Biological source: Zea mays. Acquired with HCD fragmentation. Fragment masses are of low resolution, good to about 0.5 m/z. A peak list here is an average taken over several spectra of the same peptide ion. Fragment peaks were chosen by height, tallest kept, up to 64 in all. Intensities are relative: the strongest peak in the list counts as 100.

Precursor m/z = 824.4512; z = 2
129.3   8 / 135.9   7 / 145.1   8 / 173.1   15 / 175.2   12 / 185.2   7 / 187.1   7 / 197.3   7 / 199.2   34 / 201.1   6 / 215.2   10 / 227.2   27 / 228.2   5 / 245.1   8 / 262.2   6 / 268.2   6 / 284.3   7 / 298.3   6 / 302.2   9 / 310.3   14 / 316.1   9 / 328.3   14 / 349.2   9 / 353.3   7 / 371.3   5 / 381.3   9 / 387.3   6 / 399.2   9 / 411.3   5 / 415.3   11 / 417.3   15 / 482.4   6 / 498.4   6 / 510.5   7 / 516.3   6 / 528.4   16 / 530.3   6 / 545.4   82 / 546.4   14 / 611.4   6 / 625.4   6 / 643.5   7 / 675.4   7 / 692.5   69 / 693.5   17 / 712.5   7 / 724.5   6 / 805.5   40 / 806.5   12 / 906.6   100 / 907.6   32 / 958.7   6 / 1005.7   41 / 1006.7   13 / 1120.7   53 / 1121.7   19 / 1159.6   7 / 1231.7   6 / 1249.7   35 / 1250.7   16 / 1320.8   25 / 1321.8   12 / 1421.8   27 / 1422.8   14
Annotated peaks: {"y1 +R": 175.2, "y2 +S": 262.2, "y3 +S": 349.2, "y5 +PV": 545.4, "y6 +F": 692.5, "y7 +L": 805.5, "y8 +T": 906.6, "y9 +V": 1005.7, "y10 +D": 1120.7, "y11 +E": 1249.7, "y12 +A": 1320.8, "y13 +T": 1421.8, "b2 +LL": 227.2, "b3 +T": 328.3, "b4 +A": 399.2, "b5 +E": 528.4, "b6 +D": 643.5, "y2-NH3": 245.1, "y6-NH3": 675.4, "y11-H2O": 1231.7, "b3-H2O": 310.3, "b4-H2O": 381.3, "b5-H2O": 510.5, "b7-H2O": 724.5, "a2": 199.2, "a4": 371.3, "y5 isotope": 546.4, "y6 isotope": 693.5, "y7 isotope": 806.5, "y8 isotope": 907.6, "y9 isotope": 1006.7, "y10 isotope": 1121.7, "y11 isotope": 1250.7, "y12 isotope": 1321.8, "y13 isotope": 1422.8}
Candidate sequences: {"LLTAEDVTLFPVSSR": "near certain, 99%"}
PTMs: none; Molecular formula: C74H122N18O24; Calculated mass: 1646.8879 Da; Intensity explained: 79%; Bonds covered: 12 of 14